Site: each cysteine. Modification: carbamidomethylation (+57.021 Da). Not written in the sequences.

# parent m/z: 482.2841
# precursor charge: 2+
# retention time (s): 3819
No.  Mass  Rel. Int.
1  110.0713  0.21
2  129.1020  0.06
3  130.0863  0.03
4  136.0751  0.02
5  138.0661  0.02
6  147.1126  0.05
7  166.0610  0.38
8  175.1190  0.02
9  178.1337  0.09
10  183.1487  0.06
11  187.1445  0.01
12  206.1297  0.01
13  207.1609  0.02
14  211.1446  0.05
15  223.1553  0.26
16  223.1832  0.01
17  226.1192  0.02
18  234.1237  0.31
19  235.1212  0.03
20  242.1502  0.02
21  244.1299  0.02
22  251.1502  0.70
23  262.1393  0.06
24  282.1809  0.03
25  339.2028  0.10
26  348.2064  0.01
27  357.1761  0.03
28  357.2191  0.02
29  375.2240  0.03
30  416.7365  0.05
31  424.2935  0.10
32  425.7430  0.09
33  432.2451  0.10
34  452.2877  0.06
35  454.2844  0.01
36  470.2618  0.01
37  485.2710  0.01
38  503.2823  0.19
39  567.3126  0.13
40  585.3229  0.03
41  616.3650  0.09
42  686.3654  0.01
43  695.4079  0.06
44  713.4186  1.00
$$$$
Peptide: LHPLAGLDK
Confidence in the match: high
Chemical formula: C44H74N12O12; Precursor mass error: -1.3 ppm; Matched intensity: 76%; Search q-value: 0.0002; Protein's organism: Saccharomyces cerevisiae; Order not fixed by the main ion series: none
Annotated peaks: 713.42 [y7], 251.15 [b2], 223.16 [a2], 110.07 [Imm-H], 503.28 [y5], 567.31 [internal PLAGLD], 432.25 [y4], 339.20 [internal PLAG], 616.37 [y6], 425.74 [y8^2], 129.10 [y1-H2O], 183.15 [internal PL-CO], 262.14 [y2], 695.41 [y7-H2O], 452.29 [internal PLAGL], 211.14 [internal PL], 147.11 [y1], 416.74 [y8-H2O^2], 282.18 [internal PLA], 357.18 [internal AGLD], 130.09 [y1-NH3], 375.22 [y3], 235.12 [internal HP], 242.15 [internal LAG], 244.13 [y2-H2O], 485.27 [y5-H2O], 348.21 [b3]

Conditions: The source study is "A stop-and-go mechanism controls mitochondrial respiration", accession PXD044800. The biological source of the sample is Saccharomyces cerevisiae. Sample details: material: mitochondria. Digestion: trypsin. Source instrument: Orbitrap Exploris 480.